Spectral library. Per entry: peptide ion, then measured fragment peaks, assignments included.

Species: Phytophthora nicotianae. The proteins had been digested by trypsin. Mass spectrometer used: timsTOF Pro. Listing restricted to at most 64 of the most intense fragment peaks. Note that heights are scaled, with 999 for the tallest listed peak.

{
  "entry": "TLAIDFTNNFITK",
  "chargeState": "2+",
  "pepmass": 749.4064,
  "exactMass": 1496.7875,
  "peaks": [[248.1600, 82, "y2"], [286.1680, 287], [329.1140, 68], [341.1550, 51], [371.2680, 87], [393.2470, 52], [469.2740, 59], [471.7450, 70], [479.2460, 51], [514.2850, 133, "b5"], [525.7390, 91], [532.3110, 66], [534.6920, 153], [540.2180, 49], [548.2690, 111], [572.3600, 66], [580.3560, 50], [603.3120, 70], [606.2610, 85], [611.3530, 113], [620.3080, 75], [625.3280, 79], [631.1660, 52], [632.8280, 123], [636.3610, 94], [642.3300, 228, "y11++"], [661.3550, 56, "b6"], [696.9190, 59], [698.8900, 95, "y12++"], [717.3980, 49], [722.2740, 57], [726.3820, 79], [736.4010, 222, "y6"], [739.2940, 98], [744.3890, 70, "b7-H2O"], [762.4090, 71, "b7"], [764.4520, 164], [765.2870, 74], [813.3510, 50], [821.3540, 120], [835.4470, 96], [837.4500, 488, "y7"], [856.4750, 137], [882.4410, 57], [892.4430, 66], [929.3130, 51], [938.5180, 52], [962.4890, 53], [978.5230, 52], [983.5490, 66], [984.5220, 542, "y8"], [997.5230, 81], [1061.5620, 64], [1082.5160, 70, "y9-NH3"], [1087.6300, 49], [1099.5490, 999, "y9"], [1101.5470, 317], [1212.6270, 565, "y10"], [1214.6240, 66], [1249.6450, 77], [1266.7190, 96], [1283.6670, 489, "y11"], [1480.7729, 89], [1497.8020, 669, "prec"]]
}
Confidence in the match: confident

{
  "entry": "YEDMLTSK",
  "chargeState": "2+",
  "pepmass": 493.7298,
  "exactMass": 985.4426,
  "peaks": [[203.1220, 14], [239.1180, 21], [245.0790, 30, "int. ED"], [247.0750, 14, "int. DM"], [265.1210, 58, "a2"], [293.1160, 106, "b2"], [300.1540, 16], [317.1890, 10], [335.1930, 46, "y3"], [376.1210, 18, "int. EDM"], [407.1560, 11], [408.1360, 48, "b3"], [415.1980, 13], [433.2120, 14, "int. MLTS"], [443.1930, 27], [448.2810, 93, "y4"], [461.2070, 32, "int. DMLT"], [462.7650, 14], [471.2250, 22], [476.2110, 19], [489.2040, 13, "int. EDML"], [522.1560, 14], [530.2300, 28], [562.2360, 16], [564.2280, 12], [572.2380, 45], [576.2620, 18], [579.3210, 174, "y5"], [589.3000, 14], [607.2620, 17], [623.2670, 11], [632.3040, 10], [633.2520, 10], [646.3310, 15], [652.2620, 29, "b5"], [673.2490, 26], [676.3400, 54, "y6-H2O"], [694.3470, 999, "y6"], [694.5140, 12], [704.3270, 13], [712.3230, 13], [721.3180, 20], [741.1210, 12], [753.3130, 10, "b6"], [755.4100, 11], [769.3840, 23], [775.3890, 22], [805.3800, 199, "y7-H2O"], [815.4230, 12], [823.3880, 918, "y7"], [825.3920, 18], [833.3720, 33], [838.4470, 16], [842.4330, 10], [889.4710, 13], [969.4180, 36], [986.4580, 94, "prec"], [988.4960, 50]]
}
Confidence in the match: confident

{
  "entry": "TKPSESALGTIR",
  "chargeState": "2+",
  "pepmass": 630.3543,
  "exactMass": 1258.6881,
  "peaks": [[446.2680, 17, "y4"], [559.3570, 28, "y5"], [595.3370, 22], [621.3460, 15, "prec-H2O++"], [621.7830, 25], [717.4240, 47, "y7"], [815.4430, 14], [830.4360, 11], [846.4760, 36, "y8"], [933.4980, 42, "y9"], [935.5060, 11], [1012.5380, 12, "y10-H2O"], [1030.5590, 689, "y10"], [1158.6420, 21, "y11"], [1259.7040, 999], [1263.5270, 11]]
}
Confidence in the match: confident

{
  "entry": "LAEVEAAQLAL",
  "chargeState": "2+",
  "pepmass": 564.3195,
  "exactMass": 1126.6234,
  "peaks": [[300.1540, 31, "int. AEV"], [313.0510, 25], [314.1700, 36, "b3"], [329.1820, 34], [344.1830, 43], [362.1870, 33], [406.7130, 58], [409.2460, 41], [411.2510, 60], [413.2390, 132, "b4"], [431.1680, 26], [441.2440, 39], [452.3030, 25], [463.2510, 47], [469.2440, 34], [483.2310, 38], [484.2830, 54], [493.0840, 28], [496.7030, 25], [498.7700, 86], [500.2410, 40], [513.2740, 87], [533.2550, 33], [542.2860, 50, "b5"], [555.3140, 30, "prec-H2O++"], [567.2990, 83], [571.2700, 105], [573.2930, 30], [584.3120, 176], [595.3090, 25, "b6-H2O"], [611.3040, 50], [613.3150, 357, "b6"], [626.3690, 40], [628.2970, 118], [639.3300, 32], [644.3910, 29], [666.3430, 40, "b7-H2O"], [683.3660, 108], [684.3590, 381, "b7"], [699.3240, 31], [701.3820, 119], [713.3470, 29], [715.4070, 45, "y7"], [723.3650, 62], [725.3980, 57], [737.3510, 26], [741.3830, 81], [767.4360, 39], [768.3920, 35], [770.3680, 35], [777.3850, 41], [784.4110, 45], [794.4140, 43, "b8-H2O"], [812.4170, 999, "b8"], [820.3710, 46], [826.4220, 29], [871.4240, 30], [880.4510, 39], [883.4460, 44], [908.4920, 75], [910.4830, 29], [925.5000, 340, "b9"], [984.5150, 29], [996.5370, 70, "b10"]]
}
Confidence in the match: confident